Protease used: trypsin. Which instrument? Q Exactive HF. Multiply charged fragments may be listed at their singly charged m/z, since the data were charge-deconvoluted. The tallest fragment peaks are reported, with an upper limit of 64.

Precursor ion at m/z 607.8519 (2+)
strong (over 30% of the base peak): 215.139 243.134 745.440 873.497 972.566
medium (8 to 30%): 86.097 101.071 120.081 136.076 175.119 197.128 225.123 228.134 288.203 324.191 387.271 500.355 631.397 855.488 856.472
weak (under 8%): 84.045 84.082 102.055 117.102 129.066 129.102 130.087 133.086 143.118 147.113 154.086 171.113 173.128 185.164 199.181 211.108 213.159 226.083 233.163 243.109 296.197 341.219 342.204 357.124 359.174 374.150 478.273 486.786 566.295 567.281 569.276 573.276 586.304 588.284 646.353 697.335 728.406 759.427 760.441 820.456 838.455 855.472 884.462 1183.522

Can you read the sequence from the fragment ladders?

The precursor, m/z 607.8519 with charge state 2+, has neutral mass 1213.689 Da.

y ions: C-terminus first, starting mass water plus a proton (19.018):
y1 175.119: +156.101 = R
y2 288.203: +113.084 = L/I
y3 387.271: +99.068 = V
y4 500.355: +113.084 = L/I
y5 631.397: +131.042 = M
y6 745.440: +114.043 = N
y7 873.497: +128.057 = Q
y8 972.566: +99.069 = V
The gap from the last y ion to the whole peptide (MH+) is 242.13, which corresponds to maybe E + L/I, or K + N; order not shown

b series | from N-terminus | start H+ (1.007):
b2 243.134: +242.127 = maybe E + L/I, or K + N; order not shown
b3 342.204: +99.070 = V

That gives (242.127 Da)VQNMLVLR; these steps do not settle the rest. Each L may be isoleucine.

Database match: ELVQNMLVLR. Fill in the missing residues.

The gap of 242.127 is EL, calculated 242.127.
Total: 1213.685 Da calculated, 1213.689 Da from the precursor.

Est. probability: 0.99
Annotation: 84.05 immonium E-H2O; 86.10 immonium L/I; 101.07 immonium Q; 102.06 a(1); 175.12 y(1); 185.16 int. LV-CO; 213.16 int. LV; 215.14 a(2); 225.12 b(2)-H2O; 228.13 int. VQ; 243.11 int. QN; 243.13 b(2); 288.20 y(2); 324.19 b(3)-H2O; 341.22 int. LVQ; 342.20 b(3); 359.17 int. NML; 374.15 int. QNM; 387.27 y(3); 478.27 y(8)-NH3^2; 486.79 y(8)^2; 500.36 y(4); 566.30 b(5)-H2O; 567.28 b(5)-NH3; 631.40 y(5); 697.34 b(6)-H2O; 728.41 y(6)-NH3; 745.44 y(6); 856.47 y(7)-NH3; 873.50 y(7); 972.57 y(8)